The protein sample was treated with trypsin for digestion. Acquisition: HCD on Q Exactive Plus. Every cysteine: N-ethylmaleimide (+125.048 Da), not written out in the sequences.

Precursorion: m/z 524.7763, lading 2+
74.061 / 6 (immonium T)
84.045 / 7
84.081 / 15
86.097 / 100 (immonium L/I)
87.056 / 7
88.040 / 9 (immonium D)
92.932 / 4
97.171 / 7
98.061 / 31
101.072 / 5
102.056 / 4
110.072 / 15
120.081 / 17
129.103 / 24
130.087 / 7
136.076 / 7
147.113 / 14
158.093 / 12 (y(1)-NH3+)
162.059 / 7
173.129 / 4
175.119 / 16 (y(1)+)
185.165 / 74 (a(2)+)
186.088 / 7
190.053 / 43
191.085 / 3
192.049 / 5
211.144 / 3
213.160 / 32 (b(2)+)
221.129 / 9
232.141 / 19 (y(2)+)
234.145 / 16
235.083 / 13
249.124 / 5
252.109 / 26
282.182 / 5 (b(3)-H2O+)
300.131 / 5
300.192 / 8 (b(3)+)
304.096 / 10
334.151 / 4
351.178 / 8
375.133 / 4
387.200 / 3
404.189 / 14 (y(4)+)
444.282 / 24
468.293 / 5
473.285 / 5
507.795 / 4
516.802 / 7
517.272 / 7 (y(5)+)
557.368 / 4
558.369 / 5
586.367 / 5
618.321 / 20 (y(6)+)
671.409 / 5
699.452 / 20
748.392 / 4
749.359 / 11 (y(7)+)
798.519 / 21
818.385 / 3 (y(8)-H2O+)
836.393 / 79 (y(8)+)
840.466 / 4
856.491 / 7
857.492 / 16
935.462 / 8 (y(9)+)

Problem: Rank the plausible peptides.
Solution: IVSMTIGDGR [confident]
Looks chimeric with: NHVLLNLAR/2 at m/z 525.31, with 252.11 is b(2)+ | 351.18 is b(3)+ | 473.29 is y(4)+ | 586.37 is y(5)+ | 699.45 is y(6)+ | 798.52 is y(7)+